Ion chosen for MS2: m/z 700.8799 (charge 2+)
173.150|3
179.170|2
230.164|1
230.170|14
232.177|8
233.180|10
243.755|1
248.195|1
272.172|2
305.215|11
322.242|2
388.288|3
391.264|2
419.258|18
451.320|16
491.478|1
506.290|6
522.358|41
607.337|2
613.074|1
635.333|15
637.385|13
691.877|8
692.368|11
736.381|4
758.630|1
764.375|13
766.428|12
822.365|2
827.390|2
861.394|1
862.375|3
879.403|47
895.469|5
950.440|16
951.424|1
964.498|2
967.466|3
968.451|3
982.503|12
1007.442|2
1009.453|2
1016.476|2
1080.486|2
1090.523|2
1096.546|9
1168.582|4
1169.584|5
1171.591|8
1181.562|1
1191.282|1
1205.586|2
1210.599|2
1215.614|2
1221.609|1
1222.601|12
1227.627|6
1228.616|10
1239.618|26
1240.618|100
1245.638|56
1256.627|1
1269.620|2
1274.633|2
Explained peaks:
- y1 +K(+304.21), 451.320
- y2 +A, 522.358
- y3 +D, 637.385
- y4 +E, 766.428
- y5 +E, 895.469
- y6 +S, 982.503
- b1 +(+304.21)-N, 419.258
- b2 +S, 506.290
- b3 +E, 635.333
- b4 +E, 764.375
- b5 +D, 879.403
- b6 +A, 950.440
- y6-H2O, 964.498
- b5-H2O, 861.394
- b5-NH3, 862.375
- a1, 391.264
- a3, 607.337
- a4, 736.381
- prec-H2O++, 691.877
- prec-NH3++, 692.368
- cleaved tag, 305.215
Top hit: (+304.21)-NSEEDAK(+304.21) (prob. 0.99)
Theoretical neutral mass: 1399.7440 Da | Matched intensity: 44% | Bond coverage: 6 of 6 | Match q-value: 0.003 | Protein match: Nucleolin (Ncl, P09405) | Protein positions: 615-621 | Taxon: Mus musculus | Order not fixed by the main ion series: none

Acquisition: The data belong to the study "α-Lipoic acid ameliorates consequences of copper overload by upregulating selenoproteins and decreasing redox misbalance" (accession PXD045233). Origin (species): Mus musculus. Experimental condition: strain: 3T3-L1; material: preadipocytes; method: TMTpro labelling, no fractionation. Cleaved with trypsin. Acquired with HCD fragmentation.